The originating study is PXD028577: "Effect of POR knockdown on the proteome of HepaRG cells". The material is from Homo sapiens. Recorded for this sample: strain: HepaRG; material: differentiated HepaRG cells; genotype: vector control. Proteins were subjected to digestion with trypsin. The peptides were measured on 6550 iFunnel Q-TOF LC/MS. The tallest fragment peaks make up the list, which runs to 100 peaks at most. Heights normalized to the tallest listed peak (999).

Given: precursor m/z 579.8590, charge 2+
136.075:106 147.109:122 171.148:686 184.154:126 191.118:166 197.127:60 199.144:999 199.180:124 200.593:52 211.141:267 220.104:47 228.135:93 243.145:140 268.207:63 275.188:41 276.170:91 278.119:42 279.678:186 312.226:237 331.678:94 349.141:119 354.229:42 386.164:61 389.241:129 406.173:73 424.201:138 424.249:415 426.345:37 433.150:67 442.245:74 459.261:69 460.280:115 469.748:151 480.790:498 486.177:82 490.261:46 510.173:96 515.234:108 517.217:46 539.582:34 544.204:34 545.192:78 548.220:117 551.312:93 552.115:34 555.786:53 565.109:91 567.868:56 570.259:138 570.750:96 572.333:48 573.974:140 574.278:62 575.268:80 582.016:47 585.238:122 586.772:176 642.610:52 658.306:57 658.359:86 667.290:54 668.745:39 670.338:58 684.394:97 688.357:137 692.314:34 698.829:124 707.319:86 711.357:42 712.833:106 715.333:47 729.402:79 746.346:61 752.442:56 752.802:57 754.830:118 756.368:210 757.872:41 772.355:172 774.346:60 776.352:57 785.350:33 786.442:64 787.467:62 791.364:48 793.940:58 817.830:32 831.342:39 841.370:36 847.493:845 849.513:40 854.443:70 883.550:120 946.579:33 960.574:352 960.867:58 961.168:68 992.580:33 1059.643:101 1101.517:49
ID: VVLPTFILEK
Confidence: firm
Runners-up: none close
Mods: none
Elemental formula: C57H95N11O14
Theoretical neutral mass: 1157.7060 Da
Share of listed intensity explained: 37%
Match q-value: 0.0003
Neutral mass: 1157.703 Da
Stretches of unproven order: P4-I7, L8-K10
Annotation: 199.144 = b2; 847.493 = y7; 171.148 = a2; 480.790 = y8^2; 424.249 = y7^2; 960.574 = y8; 312.226 = b3; 389.241 = y3; 1059.643 = y9; 459.261 = LPTF internal